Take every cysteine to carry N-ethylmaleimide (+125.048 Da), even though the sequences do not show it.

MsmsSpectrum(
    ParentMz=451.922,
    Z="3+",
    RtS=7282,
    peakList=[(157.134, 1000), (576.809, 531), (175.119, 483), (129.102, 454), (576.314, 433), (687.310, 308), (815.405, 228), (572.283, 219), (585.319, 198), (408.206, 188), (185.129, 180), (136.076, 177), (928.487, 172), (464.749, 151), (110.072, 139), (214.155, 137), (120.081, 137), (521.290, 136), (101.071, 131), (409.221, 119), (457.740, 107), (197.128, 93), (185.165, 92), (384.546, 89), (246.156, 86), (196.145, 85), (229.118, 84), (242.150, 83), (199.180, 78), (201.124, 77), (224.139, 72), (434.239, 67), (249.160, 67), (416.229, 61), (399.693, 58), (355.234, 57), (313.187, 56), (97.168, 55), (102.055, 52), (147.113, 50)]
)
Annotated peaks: [(175.119, "y1"), (246.156, "y2"), (409.221, "y3"), (572.283, "y4"), (687.310, "y5"), (815.405, "y6"), (408.206, "y6^2"), (928.487, "y7"), (464.749, "y7^2"), (521.290, "y8^2"), (585.319, "y9^2"), (185.129, "b2"), (313.187, "b3"), (399.693, "y6-NH3^2"), (576.314, "y9-H2O^2"), (576.809, "y9-NH3^2"), (157.134, "a2"), (214.155, "internal-IQ-CO"), (242.150, "internal-IQ"), (355.234, "internal-IQL"), (101.071, "immonium Q"), (136.076, "immonium Y")]
Potential peptides:
1) AIQLLKDYYAR: 0.99
Formula: C63H100N16O17
Calculated mass: 1352.7452 Da
Explained intensity: 73%
Protein: RNA cytidine acetyltransferase (l(1)G0020, Q9W3C1)
Protein's organism: Drosophila melanogaster
Observed mass: 1352.744 Da

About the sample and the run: The sample was taken from Drosophila melanogaster. The proteins had been digested by trypsin. Recorded with HCD fragmentation (instrument: Q Exactive Plus).